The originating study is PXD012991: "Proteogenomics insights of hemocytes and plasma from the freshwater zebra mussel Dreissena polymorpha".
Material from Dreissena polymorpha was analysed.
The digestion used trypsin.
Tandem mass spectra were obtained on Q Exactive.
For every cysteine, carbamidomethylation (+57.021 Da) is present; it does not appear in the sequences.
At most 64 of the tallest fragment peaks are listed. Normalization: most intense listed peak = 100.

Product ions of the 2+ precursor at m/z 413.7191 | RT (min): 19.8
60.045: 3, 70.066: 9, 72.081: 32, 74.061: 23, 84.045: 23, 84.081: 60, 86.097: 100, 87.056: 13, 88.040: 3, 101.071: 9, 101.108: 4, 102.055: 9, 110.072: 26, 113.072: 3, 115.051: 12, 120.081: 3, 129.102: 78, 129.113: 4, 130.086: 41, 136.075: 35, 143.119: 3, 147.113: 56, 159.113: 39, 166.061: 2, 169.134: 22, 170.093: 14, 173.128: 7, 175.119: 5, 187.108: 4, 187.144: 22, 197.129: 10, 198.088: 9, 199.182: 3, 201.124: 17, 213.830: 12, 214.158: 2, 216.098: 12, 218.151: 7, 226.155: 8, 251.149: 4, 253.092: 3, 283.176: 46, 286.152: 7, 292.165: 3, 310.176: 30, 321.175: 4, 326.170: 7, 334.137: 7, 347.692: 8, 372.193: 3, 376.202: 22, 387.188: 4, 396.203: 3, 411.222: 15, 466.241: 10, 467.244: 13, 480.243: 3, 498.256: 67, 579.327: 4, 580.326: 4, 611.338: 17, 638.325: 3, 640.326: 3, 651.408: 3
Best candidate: GGTISTYK
Confidence in the match: 99%
Formula: C36H59N9O13
Intensity explained: 61%
Bonds covered: 6 of 7
Taxon: Dreissena polymorpha
Measured neutral mass: 825.424 Da
Annotation: 86.097 imm. L/I | 129.102 y_1-H2O | 498.256 y_4 | 84.081 imm. K-NH3 | 147.113 y_1 | 130.086 y_1-NH3 | 136.075 imm. Y | 310.176 y_2 | 74.061 imm. T | 376.202 y_7-H2O++ | 201.124 IS internal | 611.338 y_5 | 411.222 y_3 | 87.056 a_2 | 216.098 b_3 | 115.051 b_2 | 198.088 b_3-H2O | 347.692 y_6-H2O++ | 173.128 IS-CO internal | 101.108 imm. K | 292.165 y_2-H2O | 60.045 imm. S | 480.243 y_4-H2O